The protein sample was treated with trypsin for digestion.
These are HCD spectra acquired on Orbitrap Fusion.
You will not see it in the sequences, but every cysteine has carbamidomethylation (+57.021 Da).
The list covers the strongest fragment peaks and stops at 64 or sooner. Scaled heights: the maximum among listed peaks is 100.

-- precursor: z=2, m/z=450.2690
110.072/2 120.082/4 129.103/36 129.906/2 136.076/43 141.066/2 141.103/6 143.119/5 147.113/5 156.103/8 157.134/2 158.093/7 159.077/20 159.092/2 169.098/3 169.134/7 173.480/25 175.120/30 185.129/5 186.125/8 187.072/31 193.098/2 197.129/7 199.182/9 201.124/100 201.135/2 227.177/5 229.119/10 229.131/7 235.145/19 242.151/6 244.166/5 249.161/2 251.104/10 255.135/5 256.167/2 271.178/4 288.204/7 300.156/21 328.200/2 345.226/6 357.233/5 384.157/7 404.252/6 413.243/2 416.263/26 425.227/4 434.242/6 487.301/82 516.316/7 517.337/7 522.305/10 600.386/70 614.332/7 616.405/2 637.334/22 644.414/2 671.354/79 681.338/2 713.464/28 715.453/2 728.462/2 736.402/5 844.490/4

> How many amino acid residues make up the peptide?
The peptide has 9 residues.

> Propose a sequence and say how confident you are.
#1 DALLAAVAR (prob. 0.99)

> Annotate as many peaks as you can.
y1-NH3 158.09; a2 159.08; y1 175.12; b2 187.07; y2-NH3 229.13; int AAV 242.15; int LAA 256.17; b3 300.16; y3-NH3 328.20; y3 345.23; b4 413.24; y4 416.26; y5 487.30; y6 600.39; y7 713.46
Likely interfering peptide: DYVEEAKVELR, charge 3, m/z 450.90; its peaks: y2 288.20; y4 516.32; y5 644.41; y6 715.45; y7 844.49